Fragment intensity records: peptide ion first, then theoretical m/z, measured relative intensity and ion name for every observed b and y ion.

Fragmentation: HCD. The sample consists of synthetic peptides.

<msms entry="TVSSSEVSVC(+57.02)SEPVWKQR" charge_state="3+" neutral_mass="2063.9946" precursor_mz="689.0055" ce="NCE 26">
<mz>932.9465 201.1234 889.4305 688.3430 845.9145 737.8772 813.4730 802.3985 1189.5782 288.1554 1375.6787 407.2401 431.2725 595.2928 617.3518 1029.5476 175.1190 303.1775 644.8270</mz>
<rel>100 23 11 9 9 7 6 5 4 3 3 2 2 2 2 2 1 1 1</rel>
<ion>"y16++" "b2+" "y15++" "y11++" "y14++" "y12++" "y6+" "y13++" "y9+" "b3+" "y11+" "y6++" "y3+" "y9++" "y4+" "y8+" "y1+" "y2+" "y10++"</ion>
</msms>

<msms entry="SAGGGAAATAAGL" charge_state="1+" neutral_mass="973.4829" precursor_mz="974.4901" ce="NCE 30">
<mz>472.2150 543.2521 401.1779 715.3369 644.2998 260.1605 786.3741 330.1408</mz>
<rel>100 78 61 61 50 30 30 22</rel>
<ion>"b7+" "b8+" "b6+" "b10+" "b9+" "y3+" "b11+" "b5+"</ion>
</msms>

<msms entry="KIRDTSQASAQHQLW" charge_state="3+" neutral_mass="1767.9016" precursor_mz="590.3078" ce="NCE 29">
<mz>726.3711 662.3419 782.9131 205.0972 450.7485 415.2299 318.1812 869.4265 593.8124 940.4636 494.2645 583.2987 782.3944 351.2007 829.4526 701.3940 900.4897 529.7831 711.3573 820.9106 1186.6174 446.2398 435.2169 764.3686 1058.5588 257.1608 470.7354 614.3621 987.5218 391.7008 398.2874</mz>
<rel>100 84 81 76 48 40 33 32 25 24 22 16 14 13 13 11 10 8 8 8 8 6 5 5 5 3 3 3 3 2 2</rel>
<ion>"b13++" "b12++" "b14++" "y1+" "b8++" "b7++" "y2+" "y7+" "b11++" "y8+" "b9++" "y4+" "y6+" "b6++" "b7+" "b6+" "b8+" "b10++" "y5+" "y14++" "b11+" "y3+" "y7++" "y13++" "b10+" "b4++" "y8++" "b5+" "b9+" "y6++" "b3+"</ion>
</msms>

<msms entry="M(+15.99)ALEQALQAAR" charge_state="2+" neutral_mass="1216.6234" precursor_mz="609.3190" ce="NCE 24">
<mz>332.1638 886.4741 219.0798 757.4315 629.3729 445.2518 558.3358 999.5582 317.1932 461.2065 175.1190 246.1561 660.3021 589.2650 773.3862 500.2827 901.4448 972.4819 1070.5953 1043.5190 379.2194 443.7407 535.8013</mz>
<rel>100 99 77 71 63 53 49 47 44 43 21 21 21 19 14 11 10 7 7 6 2 2 1</rel>
<ion>"b3+" "y8+" "b2+" "y7+" "y6+" "y4+" "y5+" "y9+" "y3+" "b4+" "y1+" "y2+" "b6+" "b5+" "b7+" "y9++" "b8+" "b9+" "y10+" "b10+" "y7++" "y8++" "y10++"</ion>
</msms>

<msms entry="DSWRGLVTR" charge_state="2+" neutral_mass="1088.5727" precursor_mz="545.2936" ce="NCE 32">
<mz>487.7802 175.1190 814.4206 915.4683 715.3522 276.1666 375.2350 444.2641 203.0663 351.2245 458.2378 602.2681</mz>
<rel>100 21 12 8 7 4 4 4 2 1 1 1</rel>
<ion>"y8++" "y1+" "b7+" "b8+" "b6+" "y2+" "y3+" "y7++" "b2+" "y6++" "b8++" "b5+"</ion>
</msms>

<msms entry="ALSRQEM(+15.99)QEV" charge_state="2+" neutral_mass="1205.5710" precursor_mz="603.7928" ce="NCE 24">
<mz>545.2533 480.7320 960.4567 832.3982 1022.4572 685.3628 185.1284 1089.4994 247.1288 375.1874 522.2228 511.7322 556.3202 118.0863 416.7027 428.2616 935.4251 272.1605 651.2654</mz>
<rel>100 37 30 28 19 14 13 10 8 7 7 5 5 4 4 4 3 2 2</rel>
<ion>"b9++" "b8++" "b8+" "b7+" "y8+" "b6+" "b2+" "b9+" "y2+" "y3+" "y4+" "y8++" "b5+" "y1+" "b7++" "b4+" "y7+" "b3+" "y5+"</ion>
</msms>

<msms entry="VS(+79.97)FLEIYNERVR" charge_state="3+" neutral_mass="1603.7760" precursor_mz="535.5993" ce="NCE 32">
<mz>539.7856 596.3276 475.2643 669.8619 175.1190 418.7223 430.2885 836.4373 267.0740 753.3610 949.5214 274.1874 337.1906 1078.5640 215.6479 673.3740</mz>
<rel>100 95 64 62 19 17 10 10 7 7 5 4 4 4 3 3</rel>
<ion>"y8++" "y9++" "y7++" "y10++" "y1+" "y6++" "y3+" "y6+" "b2+" "y11++" "y7+" "y2+" "y5++" "y8+" "y3++" "y5+"</ion>
</msms>